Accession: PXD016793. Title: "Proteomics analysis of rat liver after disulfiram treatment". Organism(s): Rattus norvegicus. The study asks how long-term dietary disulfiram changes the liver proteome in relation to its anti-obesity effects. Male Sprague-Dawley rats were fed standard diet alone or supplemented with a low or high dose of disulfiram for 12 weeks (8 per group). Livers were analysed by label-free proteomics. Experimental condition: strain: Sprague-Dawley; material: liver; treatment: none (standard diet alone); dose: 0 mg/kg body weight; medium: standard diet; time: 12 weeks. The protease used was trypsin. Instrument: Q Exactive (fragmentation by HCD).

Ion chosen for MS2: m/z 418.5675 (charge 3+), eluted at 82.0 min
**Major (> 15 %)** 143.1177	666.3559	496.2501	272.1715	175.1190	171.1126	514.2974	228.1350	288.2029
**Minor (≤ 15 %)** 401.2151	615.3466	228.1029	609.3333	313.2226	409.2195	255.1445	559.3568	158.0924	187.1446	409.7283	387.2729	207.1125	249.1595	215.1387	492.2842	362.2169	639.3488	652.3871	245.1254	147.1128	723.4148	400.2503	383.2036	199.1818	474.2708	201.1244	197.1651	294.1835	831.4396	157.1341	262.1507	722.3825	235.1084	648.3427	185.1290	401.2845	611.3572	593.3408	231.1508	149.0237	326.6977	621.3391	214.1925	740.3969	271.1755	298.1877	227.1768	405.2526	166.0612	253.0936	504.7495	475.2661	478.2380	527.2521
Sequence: KIYSFTLEPR - 99%
PTMs: none
Monoisotopic mass: 1252.6816 Da
Mass error: -0.7 ppm
Bonds covered: 7 of 9
Measured neutral mass: 1252.681 Da
Order not fixed by the main ion series: K1-Y3
Fragment ions: 272.1715 y2; 175.1190 y1; 514.2974 y4; 401.2151 y3; 615.3466 y5; 255.1445 y2-17; 158.0924 y1-17; 492.2842 b4; 639.3488 b5; 383.2036 y3-18; 474.2708 b4-18; 831.4396 y7-18; 722.3825 b6-18; 611.3572 a5; 621.3391 b5-18; 214.1925 a2; 740.3969 b6; 405.2526 b3
Probable second peptide in the scan: GLGISFSR/2 at m/z 418.74, with 171.1126 b2; 228.1350 b3; 262.1507 y2; 409.2195 y3; 496.2501 y4; 609.3333 y5; 666.3559 y6